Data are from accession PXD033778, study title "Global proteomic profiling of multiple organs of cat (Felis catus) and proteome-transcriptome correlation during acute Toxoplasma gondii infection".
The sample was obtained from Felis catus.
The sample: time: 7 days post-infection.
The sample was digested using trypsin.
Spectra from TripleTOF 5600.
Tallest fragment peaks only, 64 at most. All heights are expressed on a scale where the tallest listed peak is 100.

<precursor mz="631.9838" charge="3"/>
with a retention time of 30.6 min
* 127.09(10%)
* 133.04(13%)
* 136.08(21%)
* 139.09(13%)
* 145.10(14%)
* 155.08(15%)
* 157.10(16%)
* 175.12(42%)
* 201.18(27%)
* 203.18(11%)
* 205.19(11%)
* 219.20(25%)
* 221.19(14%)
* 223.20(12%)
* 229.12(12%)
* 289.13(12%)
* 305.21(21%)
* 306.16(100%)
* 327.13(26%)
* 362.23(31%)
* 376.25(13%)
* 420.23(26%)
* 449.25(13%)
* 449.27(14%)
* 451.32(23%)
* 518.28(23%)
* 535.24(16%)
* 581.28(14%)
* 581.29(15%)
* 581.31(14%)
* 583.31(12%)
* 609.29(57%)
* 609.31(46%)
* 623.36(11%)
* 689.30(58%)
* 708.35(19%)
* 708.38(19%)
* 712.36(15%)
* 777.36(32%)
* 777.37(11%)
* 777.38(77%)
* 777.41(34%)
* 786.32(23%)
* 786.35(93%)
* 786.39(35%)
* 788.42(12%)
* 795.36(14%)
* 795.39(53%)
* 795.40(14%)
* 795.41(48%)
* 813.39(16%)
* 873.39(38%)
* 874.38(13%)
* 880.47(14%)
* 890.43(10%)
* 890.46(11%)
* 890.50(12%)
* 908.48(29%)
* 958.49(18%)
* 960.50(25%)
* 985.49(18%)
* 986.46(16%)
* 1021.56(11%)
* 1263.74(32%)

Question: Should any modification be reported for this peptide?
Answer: Yes; an iTRAQ 8-plex tag on the N-terminus and carbamidomethylation on C3.

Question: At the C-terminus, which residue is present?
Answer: That is arginine (R).

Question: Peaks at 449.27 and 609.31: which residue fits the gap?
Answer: gap=160.04; residue=cysteine (C) with carbamidomethylation; residue mass=160.03

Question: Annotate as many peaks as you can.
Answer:
| m/z | ion |
|---|---|
| 175.12 | y1+ +R |
| 306.16 | y2+ +M |
| 689.30 | y7+ |
| 786.35 | y8+ +P |
| 873.39 | y9+ +S |
| 986.46 | y10+ +L |
| 362.23 | b1+ +(+304.21)-G |
| 449.27 | b2+ +S |
| 609.31 | b3+ +C(+57.02) |
| 708.35 | b4+ +V |
| 795.40 | b5+ +S |
| 908.48 | b6+ +L |
| 1021.56 | b7+ +L |
| 289.13 | y2-NH3+ |
| 777.38 | b5-H2O+ |
| 890.46 | b6-H2O+ |
| 581.29 | a3+ |
| 127.09 | int. PG-CO |
| 155.08 | int. PG |
| 133.04 | imm C(cam) |

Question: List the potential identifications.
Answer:
#1 (+304.21)-GSC(+57.02)VSLLSPGPGGDMR [confident, 99%]

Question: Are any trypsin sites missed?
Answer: Count: 0.

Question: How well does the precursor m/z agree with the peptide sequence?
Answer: Against the calculated m/z of 631.9870, the error is -5.0 ppm.

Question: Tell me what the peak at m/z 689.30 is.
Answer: The ion at m/z 689.30 is y7+, corresponding to the last 7 residues (GPGGDMR), charge 1+.

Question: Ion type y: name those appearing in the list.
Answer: y1, y2, y7, y8, y9 and y10.